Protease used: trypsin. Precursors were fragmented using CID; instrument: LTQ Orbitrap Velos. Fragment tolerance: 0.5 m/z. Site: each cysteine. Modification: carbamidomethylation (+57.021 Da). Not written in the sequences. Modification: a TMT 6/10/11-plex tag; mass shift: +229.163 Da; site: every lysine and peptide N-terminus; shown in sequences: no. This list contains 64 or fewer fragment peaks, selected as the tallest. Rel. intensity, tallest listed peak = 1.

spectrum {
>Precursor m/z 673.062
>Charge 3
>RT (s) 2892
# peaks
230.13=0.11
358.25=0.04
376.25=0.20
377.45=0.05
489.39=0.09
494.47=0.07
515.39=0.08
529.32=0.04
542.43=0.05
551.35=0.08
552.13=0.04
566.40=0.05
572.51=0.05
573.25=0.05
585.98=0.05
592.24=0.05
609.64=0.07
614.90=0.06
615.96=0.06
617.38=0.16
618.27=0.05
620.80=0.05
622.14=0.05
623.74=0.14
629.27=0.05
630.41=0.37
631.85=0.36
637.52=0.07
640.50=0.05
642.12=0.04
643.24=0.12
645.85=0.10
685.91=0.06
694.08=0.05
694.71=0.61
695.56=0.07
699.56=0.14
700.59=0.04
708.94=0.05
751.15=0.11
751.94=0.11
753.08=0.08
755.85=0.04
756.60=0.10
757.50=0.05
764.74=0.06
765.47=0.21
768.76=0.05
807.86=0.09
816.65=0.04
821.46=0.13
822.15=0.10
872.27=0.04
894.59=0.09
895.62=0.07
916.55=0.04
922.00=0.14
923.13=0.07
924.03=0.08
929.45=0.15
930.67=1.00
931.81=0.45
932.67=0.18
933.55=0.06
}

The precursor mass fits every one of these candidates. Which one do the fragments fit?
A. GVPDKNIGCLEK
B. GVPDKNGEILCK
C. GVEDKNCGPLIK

C; GVEDKNCGPLIK. Matched b and y fragment ions: 8 for A, 3 for B and 14 for C.

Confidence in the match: very strong
Fragment ions: y1 = 376.25, y2 = 489.39, y4 = 699.56, y5 = 756.60, y6 = 916.55, y8++ = 694.71, y10++ = 816.65, b3 = 515.39, b4 = 630.41, b6++ = 551.35, b11++ = 821.46, y1 iso1 = 377.45, y4 iso1 = 700.59, y5 iso1 = 757.50